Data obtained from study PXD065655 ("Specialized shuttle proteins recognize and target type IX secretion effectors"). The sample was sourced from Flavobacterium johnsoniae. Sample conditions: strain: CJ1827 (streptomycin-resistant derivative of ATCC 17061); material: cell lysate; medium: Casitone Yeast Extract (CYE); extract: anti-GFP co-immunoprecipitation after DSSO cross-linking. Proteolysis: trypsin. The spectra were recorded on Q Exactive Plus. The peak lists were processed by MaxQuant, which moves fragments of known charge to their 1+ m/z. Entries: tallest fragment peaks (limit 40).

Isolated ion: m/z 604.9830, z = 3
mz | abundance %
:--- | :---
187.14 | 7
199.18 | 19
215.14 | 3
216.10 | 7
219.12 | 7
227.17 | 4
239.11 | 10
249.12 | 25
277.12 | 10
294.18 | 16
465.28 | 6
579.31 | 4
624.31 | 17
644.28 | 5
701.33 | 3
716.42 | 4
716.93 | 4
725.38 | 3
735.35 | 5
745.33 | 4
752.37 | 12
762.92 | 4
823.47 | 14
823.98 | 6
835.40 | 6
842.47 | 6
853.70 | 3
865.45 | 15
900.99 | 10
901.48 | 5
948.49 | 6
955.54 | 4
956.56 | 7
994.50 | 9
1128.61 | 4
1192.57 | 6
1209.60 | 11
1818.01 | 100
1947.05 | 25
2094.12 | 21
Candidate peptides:
* M[Oxidation]VFKEPSLLQWQYK (very likely)
Modifications: oxidation on M1
Calculated mass: 1811.9280 Da
Precursor error: -0.5 ppm
Share of listed intensity explained: 15%
Cleavages seen: 4 of 13
Order taken from the database: M1-S7, W11-K14
Explained peaks: a2 (219.12), y4 (624.31), y5-NH3 (735.35), y5 (752.37), b7 (835.40), y6 (865.45), b8 (948.49)